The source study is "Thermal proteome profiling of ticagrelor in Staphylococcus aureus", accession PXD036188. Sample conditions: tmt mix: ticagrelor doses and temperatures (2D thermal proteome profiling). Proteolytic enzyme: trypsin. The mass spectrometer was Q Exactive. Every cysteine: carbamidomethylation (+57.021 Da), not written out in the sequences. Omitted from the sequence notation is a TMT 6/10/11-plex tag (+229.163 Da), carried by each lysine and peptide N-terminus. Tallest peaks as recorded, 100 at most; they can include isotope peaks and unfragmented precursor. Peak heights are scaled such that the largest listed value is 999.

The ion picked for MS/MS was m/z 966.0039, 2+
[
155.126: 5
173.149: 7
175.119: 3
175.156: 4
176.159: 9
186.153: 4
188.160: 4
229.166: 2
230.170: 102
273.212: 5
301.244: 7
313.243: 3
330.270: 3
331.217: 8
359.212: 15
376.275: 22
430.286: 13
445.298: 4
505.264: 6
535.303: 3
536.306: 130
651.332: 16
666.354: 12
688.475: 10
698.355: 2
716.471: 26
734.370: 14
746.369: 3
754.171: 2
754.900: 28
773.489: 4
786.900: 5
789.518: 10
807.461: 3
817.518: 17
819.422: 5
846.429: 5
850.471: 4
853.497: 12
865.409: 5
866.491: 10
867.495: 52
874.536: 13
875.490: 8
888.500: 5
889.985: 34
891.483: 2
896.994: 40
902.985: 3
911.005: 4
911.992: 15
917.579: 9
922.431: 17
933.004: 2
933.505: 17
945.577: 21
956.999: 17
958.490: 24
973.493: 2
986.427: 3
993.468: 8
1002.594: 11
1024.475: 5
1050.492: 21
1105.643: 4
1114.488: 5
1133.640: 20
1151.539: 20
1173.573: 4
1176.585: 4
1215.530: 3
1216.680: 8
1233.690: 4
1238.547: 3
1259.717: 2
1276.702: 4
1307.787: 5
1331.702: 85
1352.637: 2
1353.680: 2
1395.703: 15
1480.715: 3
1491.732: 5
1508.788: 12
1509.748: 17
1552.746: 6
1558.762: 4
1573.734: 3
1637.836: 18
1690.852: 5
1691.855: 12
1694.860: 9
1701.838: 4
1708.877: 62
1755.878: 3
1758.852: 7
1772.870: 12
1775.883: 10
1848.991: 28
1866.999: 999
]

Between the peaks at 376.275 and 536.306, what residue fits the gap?
Gap of 160.031 observed, consistent with residue mass 160.031 for cysteine (C) with carbamidomethylation.

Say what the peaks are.
y1 +K 376.275, y2 +C 536.306, y3 +D 651.332, y6 +GMM[+15.9949] 986.427, y8 +GA 1114.488, y9 +T 1215.530, y10++ +K 786.900, b1 +E 359.212, b2 +K 716.471, b3 +T 817.518, b4 +G 874.536, b5 +A 945.577, b6 +G 1002.594, b7 +M 1133.640, b9 +M[+15.9949]D 1395.703, b9++ 698.355, y4-CH4SO 734.370, y5-CH4SO 865.409, y6-CH4SO 922.431, y7-CH4SO 993.468, y8-CH4SO 1050.492, y9-CH4SO 1151.539, y10-CH4SO 1508.788, y10-CH4SO++ 754.900, b8-CH4SO 1216.680, b9-CH4SO 1331.702, b10-CH4SO 1491.732, a1 331.217, a2 688.475, a3 789.518, a5 917.579, a7 1105.643, parent-H2O++ 956.999, whole tag 230.170

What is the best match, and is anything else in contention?
EKTGAGMM[+15.9949]DCK
Chance of being right: 95%
Other candidates: nothing close